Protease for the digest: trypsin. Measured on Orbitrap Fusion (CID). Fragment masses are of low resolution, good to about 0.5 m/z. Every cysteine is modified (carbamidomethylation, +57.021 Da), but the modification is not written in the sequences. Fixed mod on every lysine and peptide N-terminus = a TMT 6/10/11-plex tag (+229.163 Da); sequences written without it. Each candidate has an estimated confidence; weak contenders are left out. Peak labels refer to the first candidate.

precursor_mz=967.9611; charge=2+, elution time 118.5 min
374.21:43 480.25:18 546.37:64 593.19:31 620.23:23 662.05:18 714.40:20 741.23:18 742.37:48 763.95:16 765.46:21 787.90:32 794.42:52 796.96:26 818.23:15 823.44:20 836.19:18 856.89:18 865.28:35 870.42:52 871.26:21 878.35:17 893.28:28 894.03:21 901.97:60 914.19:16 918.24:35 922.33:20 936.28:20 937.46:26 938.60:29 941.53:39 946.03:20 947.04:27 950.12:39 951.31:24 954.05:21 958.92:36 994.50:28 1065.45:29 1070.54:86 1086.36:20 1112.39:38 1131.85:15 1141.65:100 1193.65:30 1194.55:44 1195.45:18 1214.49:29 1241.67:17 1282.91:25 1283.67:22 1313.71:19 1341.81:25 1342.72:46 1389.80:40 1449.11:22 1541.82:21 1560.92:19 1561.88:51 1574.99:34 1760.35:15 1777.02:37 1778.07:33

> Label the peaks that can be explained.
mz,ion
546.37,b3
714.40,a5
742.37,b5
794.42,y7
865.28,y8
870.42,b6
871.26,b6 isotope
941.53,b7
958.92,parent-H2O++
994.50,y9
1065.45,y10
1070.54,b8
1141.65,b9
1193.65,y11
1313.71,b11
1389.80,y13
1574.99,b13

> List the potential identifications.
ANMPVQAEAGDNFDLN (prob. 0.99)